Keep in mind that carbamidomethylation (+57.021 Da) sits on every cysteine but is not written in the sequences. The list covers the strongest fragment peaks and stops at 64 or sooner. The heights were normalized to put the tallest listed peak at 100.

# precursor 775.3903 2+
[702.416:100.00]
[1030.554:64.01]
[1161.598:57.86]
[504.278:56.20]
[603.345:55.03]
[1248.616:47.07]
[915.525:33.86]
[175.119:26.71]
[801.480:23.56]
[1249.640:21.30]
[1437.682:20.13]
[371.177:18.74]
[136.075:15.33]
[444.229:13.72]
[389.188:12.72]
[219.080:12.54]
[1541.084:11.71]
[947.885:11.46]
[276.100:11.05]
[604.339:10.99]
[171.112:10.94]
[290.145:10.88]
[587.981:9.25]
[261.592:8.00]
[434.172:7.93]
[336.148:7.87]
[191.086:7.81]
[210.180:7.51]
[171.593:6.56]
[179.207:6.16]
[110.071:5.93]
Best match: LGMSMDNVVVTLDR
Confidence: near certain, 99%
Molecular formula: C64H112N18O22S2
Mass error: +1.3 ppm
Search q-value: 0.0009
Fragment annotation:
171.11 → b2
175.12 → y1
191.09 → int. MS-CO
219.08 → int. MS
276.10 → int. GMS
290.15 → y2
371.18 → b4-H2O
389.19 → b4
504.28 → y4
603.35 → y5
702.42 → y6
801.48 → y7
915.53 → y8
1030.55 → y9
1161.60 → y10
1248.62 → y11

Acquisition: Digestion protease: trypsin. MS instrument: Q Exactive | fragmentation: HCD.